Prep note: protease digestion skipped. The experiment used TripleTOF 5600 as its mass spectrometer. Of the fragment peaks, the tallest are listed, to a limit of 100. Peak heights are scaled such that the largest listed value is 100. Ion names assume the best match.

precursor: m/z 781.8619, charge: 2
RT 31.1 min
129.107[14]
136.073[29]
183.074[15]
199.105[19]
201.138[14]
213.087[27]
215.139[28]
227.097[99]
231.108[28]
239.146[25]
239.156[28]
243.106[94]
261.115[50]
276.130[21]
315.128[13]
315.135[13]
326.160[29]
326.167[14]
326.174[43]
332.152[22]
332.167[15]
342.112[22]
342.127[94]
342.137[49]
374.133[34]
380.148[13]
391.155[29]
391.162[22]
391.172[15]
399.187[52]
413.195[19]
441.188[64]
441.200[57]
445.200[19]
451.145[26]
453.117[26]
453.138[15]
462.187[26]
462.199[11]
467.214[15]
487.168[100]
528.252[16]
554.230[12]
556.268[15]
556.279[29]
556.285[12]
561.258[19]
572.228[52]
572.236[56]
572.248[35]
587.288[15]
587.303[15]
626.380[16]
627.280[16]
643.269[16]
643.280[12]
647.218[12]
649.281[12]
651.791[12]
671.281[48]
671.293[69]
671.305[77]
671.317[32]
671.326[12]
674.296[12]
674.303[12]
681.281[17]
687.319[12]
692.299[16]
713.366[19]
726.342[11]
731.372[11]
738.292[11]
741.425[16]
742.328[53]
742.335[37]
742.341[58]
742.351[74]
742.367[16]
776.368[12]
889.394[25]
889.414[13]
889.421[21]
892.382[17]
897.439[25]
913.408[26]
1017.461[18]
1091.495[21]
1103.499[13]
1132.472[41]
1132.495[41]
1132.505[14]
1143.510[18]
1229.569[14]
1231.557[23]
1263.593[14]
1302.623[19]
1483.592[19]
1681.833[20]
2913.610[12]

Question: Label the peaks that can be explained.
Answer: 261.115: y2+, 332.152: y3+, 674.303: y6+, 213.087: b2+, 342.127: b3+, 441.200: b4+, 572.236: b5+, 671.305: b6+, 742.341: b7+, 889.414: b8+, 1017.461: b9+, 1132.495: b10+, 1231.557: b11+, 1302.623: b12+, 243.106: y2-H2O+, 315.128: y3-NH3+, 554.230: b5-H2O+, 326.167: PEV internal, 391.162: FQD internal, 462.199: AFQD internal, 556.279: PEVMV internal

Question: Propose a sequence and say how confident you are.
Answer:
1. DPEVMVAFQDVAQN	confident